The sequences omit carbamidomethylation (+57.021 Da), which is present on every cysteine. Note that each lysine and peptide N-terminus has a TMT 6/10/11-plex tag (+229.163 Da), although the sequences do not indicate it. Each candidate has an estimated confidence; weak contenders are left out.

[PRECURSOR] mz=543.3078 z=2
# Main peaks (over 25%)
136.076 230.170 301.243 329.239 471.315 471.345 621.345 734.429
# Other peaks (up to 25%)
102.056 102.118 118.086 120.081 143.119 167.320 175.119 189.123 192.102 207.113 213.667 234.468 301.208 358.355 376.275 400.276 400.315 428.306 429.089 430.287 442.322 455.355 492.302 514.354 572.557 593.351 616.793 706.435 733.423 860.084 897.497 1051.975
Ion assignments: {"y1": 118.09, "y2": 189.12, "b1": 329.24, "b2": 492.30, "b3": 621.35, "b4": 734.43, "b5": 897.50, "a1": 301.24, "a3": 593.35, "a4": 706.44, "imm. E": 102.06, "imm. Y": 136.08, "cleaved tag": 230.17}
Assignment: VYELYAV - 99%
Mods: only the fixed ones
Elemental formula: C50[13C]4H81N8[15N]O14
Precursor error: +0.3 ppm
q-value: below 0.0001
Protein match: Transmembrane protein 11, mitochondrial (Tmem11, B0BN86)
Residues: 184-190
Protein's organism: Rattus norvegicus
Measured neutral mass: 1084.601 Da

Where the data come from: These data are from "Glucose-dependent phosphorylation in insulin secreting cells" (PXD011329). Sampled organism(s): Rattus norvegicus. The study asks how glucose stimulation changes protein phosphorylation and kinase activity over time in insulin-secreting rat beta-cells. INS-1E cells were exposed to high glucose (16.7 mM) or kept at low glucose (2.5 mM) for 5, 30 and 60 min. Samples were TMT10plex-multiplexed, so each run holds several conditions, and both phospho-enriched and non-enriched fractions were analysed. RIPA lysis, TCEP reduction, iodoacetamide alkylation, methanol/chloroform precipitation, trypsin/LysC digestion, TMT10plex labelling and pooling, TiO2 phosphopeptide enrichment; nano RP-LC MS/MS on an LTQ Orbitrap Elite with C18 PepMap columns. Sample details: strain: INS-1E; material: cell lysate; medium: Krebs-Ringer bicarbonate HEPES buffer; multiplexed conditions: high glucose 16.7 mM and low glucose 2.5 mM at 5, 30 and 60 min. Digestion: trypsin. Acquisition was done on LTQ Orbitrap Elite.